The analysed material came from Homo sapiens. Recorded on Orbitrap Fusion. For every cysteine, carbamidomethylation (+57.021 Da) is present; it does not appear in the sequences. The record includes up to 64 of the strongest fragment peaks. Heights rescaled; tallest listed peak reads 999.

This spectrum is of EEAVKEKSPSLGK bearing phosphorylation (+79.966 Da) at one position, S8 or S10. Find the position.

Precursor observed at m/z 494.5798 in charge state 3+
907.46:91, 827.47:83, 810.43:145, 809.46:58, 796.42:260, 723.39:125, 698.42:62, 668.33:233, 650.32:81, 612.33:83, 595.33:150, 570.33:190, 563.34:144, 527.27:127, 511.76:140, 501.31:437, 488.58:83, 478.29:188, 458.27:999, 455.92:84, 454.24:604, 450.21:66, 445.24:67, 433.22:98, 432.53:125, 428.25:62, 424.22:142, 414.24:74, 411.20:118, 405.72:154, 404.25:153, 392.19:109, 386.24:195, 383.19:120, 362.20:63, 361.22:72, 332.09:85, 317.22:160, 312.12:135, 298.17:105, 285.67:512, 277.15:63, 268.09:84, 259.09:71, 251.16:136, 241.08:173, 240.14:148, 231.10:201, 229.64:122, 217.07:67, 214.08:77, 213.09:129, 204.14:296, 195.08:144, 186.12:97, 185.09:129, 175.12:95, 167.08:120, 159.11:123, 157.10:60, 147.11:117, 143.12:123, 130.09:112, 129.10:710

The modification is placed on S8, which gives EEAVKEKS[Phospho]PSLGK. The observation of y5++ at 251.16, y4 at 404.25 and y5 at 501.31 is consistent with S8 and inconsistent with S10.

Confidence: confident
Marked peaks: 129.10 = y1-H2O | 285.67 = y6-H3PO4++ | 501.31 = y5 | 204.14 = y2 | 231.10 = a2 | 386.24 = y4-H2O | 570.33 = y6-H3PO4 | 478.29 = y9-H3PO4++ | 241.08 = b2-H2O | 317.22 = y3 | 404.25 = y4 | 563.34 = y11-H3PO4++ | 251.16 = y5++ | 312.12 = b3-H2O | 185.09 = PS internal | 527.27 = y9++ | 159.11 = y3++ | 167.08 = PS-H2O internal | 147.11 = y1 | 130.09 = y1-NH3 | 186.12 = y2-H2O | 488.58 = parent-H2O+++ | 612.33 = y11++ | 827.47 = y8-H3PO4 | 414.24 = y8-H3PO4++ | 259.09 = b2 | 428.25 = EAVK internal | 698.42 = y7-H3PO4 | 157.10 = PS-CO internal